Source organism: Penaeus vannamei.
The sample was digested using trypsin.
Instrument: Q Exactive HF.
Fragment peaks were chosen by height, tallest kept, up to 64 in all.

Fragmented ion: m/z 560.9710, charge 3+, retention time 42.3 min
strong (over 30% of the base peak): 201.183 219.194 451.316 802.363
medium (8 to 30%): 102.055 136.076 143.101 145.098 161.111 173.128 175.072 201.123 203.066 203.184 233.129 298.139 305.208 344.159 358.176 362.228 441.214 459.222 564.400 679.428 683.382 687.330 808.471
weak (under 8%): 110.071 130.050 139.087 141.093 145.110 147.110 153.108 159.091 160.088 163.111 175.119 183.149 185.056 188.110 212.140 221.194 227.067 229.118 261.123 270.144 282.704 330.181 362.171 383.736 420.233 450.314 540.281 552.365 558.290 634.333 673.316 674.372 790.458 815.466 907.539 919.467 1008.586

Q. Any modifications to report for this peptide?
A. Yes, it has an iTRAQ 8-plex tag on K12.

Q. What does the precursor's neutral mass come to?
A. 1679.891 Da = 3 × (m/z − 1.00728).

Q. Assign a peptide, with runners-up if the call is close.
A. DSLPPYTVEDLK[+304.2054] (confident)

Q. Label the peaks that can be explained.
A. {"451.316": "y1", "564.400": "y2", "282.704": "y2²⁺", "679.428": "y3", "808.471": "y4", "907.539": "y5", "1008.586": "y6", "683.382": "y9²⁺", "203.066": "b2", "673.316": "b6", "790.458": "y4-H2O", "674.372": "y9-H2O²⁺", "185.056": "b2-H2O", "298.139": "b3-H2O", "175.072": "a2", "344.159": "int(PYT-H2O)", "358.176": "int(PPY)", "362.171": "int(PYT)", "459.222": "int(PPYT)", "558.290": "int(PPYTV)", "687.330": "int(PPYTVE)", "102.055": "Imm-E", "136.076": "Imm-Y"}

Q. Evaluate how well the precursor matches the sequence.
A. m/z calculated: 560.9714. Resulting error: -0.8 ppm.

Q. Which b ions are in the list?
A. b2 and b6.